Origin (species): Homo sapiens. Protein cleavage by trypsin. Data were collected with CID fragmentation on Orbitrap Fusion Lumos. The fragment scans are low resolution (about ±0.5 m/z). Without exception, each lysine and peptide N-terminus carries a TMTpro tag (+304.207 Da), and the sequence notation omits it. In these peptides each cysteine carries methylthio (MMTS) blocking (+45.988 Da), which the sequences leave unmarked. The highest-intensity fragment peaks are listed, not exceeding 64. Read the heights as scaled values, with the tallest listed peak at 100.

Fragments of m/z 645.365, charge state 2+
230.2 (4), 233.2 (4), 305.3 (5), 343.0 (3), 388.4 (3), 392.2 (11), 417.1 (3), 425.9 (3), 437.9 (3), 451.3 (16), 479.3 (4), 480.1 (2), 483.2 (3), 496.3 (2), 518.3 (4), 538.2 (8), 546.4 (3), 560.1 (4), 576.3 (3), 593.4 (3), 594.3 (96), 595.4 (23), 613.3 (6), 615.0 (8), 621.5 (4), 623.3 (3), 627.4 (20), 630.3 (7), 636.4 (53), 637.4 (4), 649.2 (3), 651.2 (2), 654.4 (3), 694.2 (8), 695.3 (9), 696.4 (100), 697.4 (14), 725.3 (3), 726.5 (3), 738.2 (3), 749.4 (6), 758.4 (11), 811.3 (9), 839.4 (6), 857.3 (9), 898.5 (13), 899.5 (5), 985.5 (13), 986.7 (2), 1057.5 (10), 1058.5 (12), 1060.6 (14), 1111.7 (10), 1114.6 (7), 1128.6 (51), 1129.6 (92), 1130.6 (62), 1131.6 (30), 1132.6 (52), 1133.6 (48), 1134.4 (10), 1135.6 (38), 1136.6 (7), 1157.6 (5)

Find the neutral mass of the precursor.
The expression (m/z − 1.00728) × 2 evaluates to 1288.715 Da.

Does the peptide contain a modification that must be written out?
No, none.

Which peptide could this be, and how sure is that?
1. SSDTGSK 99%

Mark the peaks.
{"696.4": "y4+", "594.3": "b3+", "636.4": "precursor-H2O++", "595.4": "y3+", "451.3": "y1+", "697.4": "y4+ isotope", "898.5": "y6+", "392.2": "b1+", "695.3": "b4+", "811.3": "y5+", "538.2": "y2+", "839.4": "b6+", "899.5": "y6+ isotope", "479.3": "b2+", "576.3": "b3-H2O+"}

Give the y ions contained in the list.
y1, y2, y3, y4, y5 and y6.

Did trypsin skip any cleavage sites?
Missed cleavages: none.

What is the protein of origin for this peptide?
Striated muscle preferentially expressed protein kinase (SPEG, Q15772), residues 860 to 866.